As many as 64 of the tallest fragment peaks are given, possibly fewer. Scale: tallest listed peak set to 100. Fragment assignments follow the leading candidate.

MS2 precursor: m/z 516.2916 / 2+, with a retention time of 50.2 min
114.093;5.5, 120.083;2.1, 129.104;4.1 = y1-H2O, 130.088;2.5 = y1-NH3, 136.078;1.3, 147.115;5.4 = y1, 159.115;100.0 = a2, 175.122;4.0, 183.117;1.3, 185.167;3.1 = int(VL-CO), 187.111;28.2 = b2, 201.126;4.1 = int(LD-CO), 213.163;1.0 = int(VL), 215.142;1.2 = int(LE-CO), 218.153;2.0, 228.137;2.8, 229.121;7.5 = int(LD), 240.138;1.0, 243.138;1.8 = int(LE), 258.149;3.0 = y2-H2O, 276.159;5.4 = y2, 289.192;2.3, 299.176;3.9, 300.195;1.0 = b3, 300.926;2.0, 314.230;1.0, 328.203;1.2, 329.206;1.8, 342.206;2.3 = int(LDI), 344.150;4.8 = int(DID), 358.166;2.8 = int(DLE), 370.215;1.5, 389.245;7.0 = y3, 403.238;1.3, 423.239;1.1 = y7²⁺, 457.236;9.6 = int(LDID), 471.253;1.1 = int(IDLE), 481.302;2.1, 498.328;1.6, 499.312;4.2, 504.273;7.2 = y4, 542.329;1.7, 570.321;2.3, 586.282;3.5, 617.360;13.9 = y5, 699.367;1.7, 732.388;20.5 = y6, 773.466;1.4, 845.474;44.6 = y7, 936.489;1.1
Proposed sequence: SVLDIDLEK
Confidence: 99%
Chemical formula: C45H78N10O17 | Bonds covered: 7 of 8 | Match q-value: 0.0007 | Protein: CDP-glycerol glycerophosphotransferase family protein (CNY62_04720, A0A1D2KKA5) | Residues: 228-236 | Order not shown by the fragments: S1-V2

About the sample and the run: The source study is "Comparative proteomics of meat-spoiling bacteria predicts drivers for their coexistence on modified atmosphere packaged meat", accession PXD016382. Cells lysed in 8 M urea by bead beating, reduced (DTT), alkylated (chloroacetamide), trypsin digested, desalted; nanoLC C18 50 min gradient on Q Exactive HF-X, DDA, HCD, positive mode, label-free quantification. The protease used was trypsin. These are HCD spectra acquired on Q Exactive HF-X.